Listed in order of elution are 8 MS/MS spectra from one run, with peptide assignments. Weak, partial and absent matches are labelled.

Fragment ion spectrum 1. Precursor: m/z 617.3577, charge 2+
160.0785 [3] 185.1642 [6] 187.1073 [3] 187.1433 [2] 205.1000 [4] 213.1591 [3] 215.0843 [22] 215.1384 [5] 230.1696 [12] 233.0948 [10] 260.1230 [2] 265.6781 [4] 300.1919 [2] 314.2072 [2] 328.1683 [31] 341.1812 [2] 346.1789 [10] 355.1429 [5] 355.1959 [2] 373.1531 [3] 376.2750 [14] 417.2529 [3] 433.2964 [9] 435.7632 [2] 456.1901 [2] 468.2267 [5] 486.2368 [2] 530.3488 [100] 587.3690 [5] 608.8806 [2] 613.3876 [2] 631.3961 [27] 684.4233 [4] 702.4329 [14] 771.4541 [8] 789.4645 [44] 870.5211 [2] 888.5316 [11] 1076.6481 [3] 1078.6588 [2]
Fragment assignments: {"185.1642": "LV-CO internal", "187.1073": "VS internal", "187.1433": "TL-CO internal", "205.1000": "a2+", "213.1591": "LV internal", "215.0843": "b2-H2O+", "215.1384": "TL internal", "230.1696": "cleaved tag", "233.0948": "b2+", "260.1230": "SAT internal", "300.1919": "LVS internal", "314.2072": "TLV internal", "328.1683": "b3-H2O+", "346.1789": "b3+", "376.2750": "y1+", "433.2964": "y2+", "435.7632": "y7-H2O++", "530.3488": "y3+", "613.3876": "y4-H2O+", "631.3961": "y4+", "684.4233": "y5-H2O+", "702.4329": "y5+", "771.4541": "y6-H2O+", "789.4645": "y6+", "870.5211": "y7-H2O+", "888.5316": "y7+"}
Proposed peptide: MTLVSATPGK[+229.1629] (almost certain)
Explained intensity: 89% | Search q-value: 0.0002 | Precursor neutral mass: 1232.701 Da | Order taken from the database: M1-T2

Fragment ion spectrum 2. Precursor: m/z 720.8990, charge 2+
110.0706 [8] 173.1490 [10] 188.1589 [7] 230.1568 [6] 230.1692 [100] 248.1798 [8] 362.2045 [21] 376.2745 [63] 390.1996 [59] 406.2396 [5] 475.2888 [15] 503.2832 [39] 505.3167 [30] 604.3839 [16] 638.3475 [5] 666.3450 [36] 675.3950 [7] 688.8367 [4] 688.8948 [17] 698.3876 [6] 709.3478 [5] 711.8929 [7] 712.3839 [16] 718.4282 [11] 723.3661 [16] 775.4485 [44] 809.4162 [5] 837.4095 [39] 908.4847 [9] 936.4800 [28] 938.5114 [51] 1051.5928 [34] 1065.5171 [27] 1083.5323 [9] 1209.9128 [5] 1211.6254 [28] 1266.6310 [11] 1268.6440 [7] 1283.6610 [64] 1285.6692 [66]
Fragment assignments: {"230.1692": "cleaved tag", "362.2045": "a1+", "376.2745": "y1+", "390.1996": "b1+", "475.2888": "a2+", "503.2832": "b2+", "505.3167": "y2+", "604.3839": "y3+", "638.3475": "a3+", "666.3450": "b3+", "711.8929": "precursor-H2O++", "712.3839": "precursor-NH3++", "718.4282": "y4+", "723.3661": "b4+", "775.4485": "y5+", "809.4162": "a5+", "837.4095": "b5+", "908.4847": "a6+", "936.4800": "b6+", "938.5114": "y6+", "1051.5928": "y7+", "1065.5171": "b7+"}
Proposed peptide: [+229.1629]-C[+57.0215]LYGNVEK[+229.1629] (almost certain)
Explained intensity: 71% | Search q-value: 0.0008 | Precursor neutral mass: 1439.783 Da | Order taken from the database: none

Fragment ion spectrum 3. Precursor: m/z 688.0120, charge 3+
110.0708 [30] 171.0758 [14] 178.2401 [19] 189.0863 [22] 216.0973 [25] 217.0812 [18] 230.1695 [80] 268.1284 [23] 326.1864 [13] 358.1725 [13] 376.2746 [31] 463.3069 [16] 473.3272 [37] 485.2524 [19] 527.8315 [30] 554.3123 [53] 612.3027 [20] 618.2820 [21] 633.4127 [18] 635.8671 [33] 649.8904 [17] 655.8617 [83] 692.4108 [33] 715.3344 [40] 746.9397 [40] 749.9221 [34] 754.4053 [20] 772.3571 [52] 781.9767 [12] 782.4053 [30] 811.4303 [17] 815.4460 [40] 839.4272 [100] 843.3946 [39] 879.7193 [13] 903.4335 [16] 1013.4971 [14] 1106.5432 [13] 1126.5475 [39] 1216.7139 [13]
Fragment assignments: {"216.0973": "y4-NH3++", "230.1695": "cleaved tag", "268.1284": "PP[+15.9949]G internal", "358.1725": "y7++", "554.3123": "b4+", "612.3027": "y13++", "618.2820": "y6+", "715.3344": "y7+", "754.4053": "a6+", "772.3571": "y8+", "782.4053": "b6+", "811.4303": "a7+", "839.4272": "b7+", "843.3946": "y9+", "1013.4971": "y11+", "1106.5432": "b10+", "1126.5475": "y12+"}
Proposed peptide: [+229.1629]-GPP[+15.9949]GPMGPP[+15.9949]GLAGPP[+15.9949]GESGR (more likely than not)
Precursor neutral mass: 2061.014 Da

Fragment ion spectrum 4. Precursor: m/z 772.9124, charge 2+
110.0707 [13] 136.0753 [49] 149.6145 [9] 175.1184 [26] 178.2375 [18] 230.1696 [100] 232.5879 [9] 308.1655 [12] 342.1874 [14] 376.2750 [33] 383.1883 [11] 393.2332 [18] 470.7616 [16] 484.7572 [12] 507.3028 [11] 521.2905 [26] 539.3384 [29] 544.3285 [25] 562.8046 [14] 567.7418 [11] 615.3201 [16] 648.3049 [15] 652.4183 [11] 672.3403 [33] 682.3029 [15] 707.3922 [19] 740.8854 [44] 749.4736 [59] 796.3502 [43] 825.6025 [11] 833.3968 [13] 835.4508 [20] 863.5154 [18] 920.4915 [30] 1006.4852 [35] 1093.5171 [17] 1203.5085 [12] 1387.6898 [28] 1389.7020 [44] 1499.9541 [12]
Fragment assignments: {"136.0753": "imm Y", "230.1696": "cleaved tag", "376.2750": "y1+", "393.2332": "b1+", "521.2905": "b2+", "539.3384": "y2+", "652.4183": "y3+", "749.4736": "y4+", "796.3502": "b4+", "1006.4852": "b6+"}
Proposed peptide: [+229.1629]-YQC[+57.0215]N[+0.9840]PLYK[+229.1629] (more likely than not) or [+229.1629]-YQ[+0.9840]C[+57.0215]NPLYK[+229.1629] (less likely)
Localization is not certain.
Precursor neutral mass: 1543.810 Da

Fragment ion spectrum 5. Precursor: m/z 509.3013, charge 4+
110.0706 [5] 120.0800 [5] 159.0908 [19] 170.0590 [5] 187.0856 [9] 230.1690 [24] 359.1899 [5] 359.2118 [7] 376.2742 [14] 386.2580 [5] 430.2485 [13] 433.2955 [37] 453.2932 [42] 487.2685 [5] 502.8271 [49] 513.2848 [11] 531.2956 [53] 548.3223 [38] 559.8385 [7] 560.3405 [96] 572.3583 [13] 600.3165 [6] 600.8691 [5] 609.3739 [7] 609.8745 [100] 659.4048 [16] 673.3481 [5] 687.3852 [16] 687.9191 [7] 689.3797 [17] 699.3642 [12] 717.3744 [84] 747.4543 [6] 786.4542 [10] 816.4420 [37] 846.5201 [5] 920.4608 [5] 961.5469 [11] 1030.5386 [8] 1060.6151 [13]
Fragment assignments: {"159.0908": "imm W", "230.1690": "cleaved tag", "359.2118": "b1+", "376.2742": "y1+", "430.2485": "b2+", "433.2955": "y2+", "453.2932": "y4++", "502.8271": "y5++", "513.2848": "b3-H2O+", "531.2956": "b3+", "548.3223": "y3+", "560.3405": "y6++", "572.3583": "DVK[+229.1629] internal", "600.8691": "y7-H2O++", "609.8745": "y7++", "659.4048": "y8++", "687.3852": "DVK[+229.1629]N[+0.9840] internal", "689.3797": "a4+", "699.3642": "b4-H2O+", "717.3744": "b4+", "816.4420": "b5+", "1030.5386": "b7+"}
Proposed peptide: [+229.1629]-EATWVVDVK[+229.1629]N[+0.9840]GK[+229.1629] (almost certain)
Explained intensity: 86% | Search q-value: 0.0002 | Precursor neutral mass: 2033.176 Da | Order taken from the database: none

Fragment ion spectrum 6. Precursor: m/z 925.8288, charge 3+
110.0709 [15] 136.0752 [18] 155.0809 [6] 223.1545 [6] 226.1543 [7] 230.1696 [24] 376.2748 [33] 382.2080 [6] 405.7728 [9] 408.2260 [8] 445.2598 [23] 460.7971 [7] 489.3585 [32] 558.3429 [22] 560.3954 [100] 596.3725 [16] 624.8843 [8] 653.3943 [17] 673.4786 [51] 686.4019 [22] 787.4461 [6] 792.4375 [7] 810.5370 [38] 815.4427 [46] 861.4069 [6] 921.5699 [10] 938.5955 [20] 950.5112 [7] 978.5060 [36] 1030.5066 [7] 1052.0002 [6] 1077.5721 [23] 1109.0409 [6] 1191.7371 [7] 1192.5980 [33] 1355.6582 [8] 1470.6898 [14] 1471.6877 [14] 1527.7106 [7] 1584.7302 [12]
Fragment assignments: {"110.0709": "imm H", "136.0752": "imm Y", "155.0809": "GP internal", "230.1696": "cleaved tag", "376.2748": "y1+", "382.2080": "PGVQ internal", "405.7728": "y5++", "445.2598": "b2+", "489.3585": "y2+", "558.3429": "b3+", "560.3954": "y3+", "596.3725": "y9++", "624.8843": "y10++", "653.3943": "y11++", "673.4786": "y4+", "686.4019": "b4+", "787.4461": "a5+", "792.4375": "y13++", "810.5370": "y5+", "815.4427": "b5+", "921.5699": "y6-NH3+", "938.5955": "y6+", "950.5112": "a6+", "978.5060": "b6+", "1052.0002": "b17++", "1077.5721": "b7+", "1191.7371": "y9+", "1192.5980": "b8+", "1355.6582": "b9+", "1470.6898": "b10+", "1471.6877": "b10+ M+1", "1527.7106": "b11+", "1584.7302": "b12+"}
Proposed peptide: [+229.1629]-SQIQEYVDYN[+0.9840]GGPGVQHIALK[+229.1629] (almost certain)
Explained intensity: 94% | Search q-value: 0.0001 | Precursor neutral mass: 2774.465 Da | Order taken from the database: S1-Q2, P13-V15

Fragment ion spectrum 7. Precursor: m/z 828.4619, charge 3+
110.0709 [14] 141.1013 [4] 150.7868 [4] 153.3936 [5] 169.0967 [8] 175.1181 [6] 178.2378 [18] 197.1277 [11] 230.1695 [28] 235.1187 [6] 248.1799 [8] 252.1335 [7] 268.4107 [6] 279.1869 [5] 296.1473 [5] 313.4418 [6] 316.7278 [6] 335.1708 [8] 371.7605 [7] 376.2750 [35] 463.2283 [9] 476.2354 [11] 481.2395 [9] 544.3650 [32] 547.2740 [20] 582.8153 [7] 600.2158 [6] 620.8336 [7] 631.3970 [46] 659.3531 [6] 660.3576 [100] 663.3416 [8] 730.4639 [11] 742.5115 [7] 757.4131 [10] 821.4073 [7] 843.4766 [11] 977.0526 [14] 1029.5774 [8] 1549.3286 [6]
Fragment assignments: {"141.1013": "PA-CO internal", "169.0967": "PA internal", "230.1695": "cleaved tag", "252.1335": "PPG internal", "376.2750": "y1+", "476.2354": "b2+", "481.2395": "PPGTQ internal", "544.3650": "y3+", "547.2740": "b3+", "631.3970": "y4+", "660.3576": "b4+", "730.4639": "y5+", "757.4131": "b5+"}
Proposed peptide: [+229.1629]-DMALPPGTQVTLANNVSPAK[+229.1629] selected as M+1 (highly likely)
Explained intensity: 60% | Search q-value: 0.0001 | Precursor neutral mass: 2482.364 Da (M+1 peak) | Order taken from the database: D1-M2, P6-N15, P18-A19

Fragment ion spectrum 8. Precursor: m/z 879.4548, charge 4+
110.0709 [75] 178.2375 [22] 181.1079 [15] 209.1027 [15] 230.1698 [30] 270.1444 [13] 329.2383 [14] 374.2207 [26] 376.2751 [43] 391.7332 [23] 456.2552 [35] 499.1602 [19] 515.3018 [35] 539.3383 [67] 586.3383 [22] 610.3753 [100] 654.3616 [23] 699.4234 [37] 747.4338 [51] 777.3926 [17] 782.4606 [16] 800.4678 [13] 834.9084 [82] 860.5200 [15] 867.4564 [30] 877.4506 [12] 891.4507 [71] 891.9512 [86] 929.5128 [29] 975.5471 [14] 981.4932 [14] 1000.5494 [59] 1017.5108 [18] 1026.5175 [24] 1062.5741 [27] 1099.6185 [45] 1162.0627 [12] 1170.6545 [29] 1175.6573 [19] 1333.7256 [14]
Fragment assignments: {"110.0709": "imm H", "181.1079": "AH-CO internal", "209.1027": "AH internal", "230.1698": "cleaved tag", "270.1444": "PTA internal", "329.2383": "b1+", "374.2207": "y4++", "376.2751": "y1+", "499.1602": "HMDD internal", "515.3018": "b3+", "539.3383": "y2+", "586.3383": "b4+", "610.3753": "y3+", "654.3616": "b11++", "699.4234": "b5+", "747.4338": "y4+", "777.3926": "b13++", "782.4606": "b6-H2O+", "800.4678": "b6+", "834.9084": "b14++", "860.5200": "y5+", "867.4564": "y14++", "891.4507": "b15++", "891.9512": "b15++ M+1", "929.5128": "b7+", "975.5471": "y6+", "981.4932": "b17-H2O++", "1000.5494": "b8+", "1017.5108": "b18-NH3++", "1062.5741": "y7+", "1099.6185": "b9+", "1162.0627": "b21-NH3++", "1170.6545": "b10+", "1175.6573": "y8+", "1333.7256": "y10+"}
Proposed peptide: [+229.1629]-VADALTQ[+0.9840]AVAHMDDLPTAMSALSDLHAYK[+229.1629] (almost certain)
Explained intensity: 91% | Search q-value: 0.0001 | Precursor neutral mass: 3513.790 Da | Order taken from the database: A2-D3, M12-D13, P16-M19, S20-A21

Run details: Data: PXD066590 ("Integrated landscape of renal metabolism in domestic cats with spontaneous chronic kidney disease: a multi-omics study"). This one is from Felis catus. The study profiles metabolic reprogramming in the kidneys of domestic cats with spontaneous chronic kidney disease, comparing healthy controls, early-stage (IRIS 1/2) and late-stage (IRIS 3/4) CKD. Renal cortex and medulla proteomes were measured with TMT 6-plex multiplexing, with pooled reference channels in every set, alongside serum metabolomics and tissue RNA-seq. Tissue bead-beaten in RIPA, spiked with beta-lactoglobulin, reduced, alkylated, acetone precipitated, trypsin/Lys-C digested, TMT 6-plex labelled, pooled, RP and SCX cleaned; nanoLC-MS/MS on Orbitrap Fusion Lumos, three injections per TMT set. The sample: material: kidney cortex. The digesting enzyme was trypsin. Spectra from Orbitrap Fusion Lumos.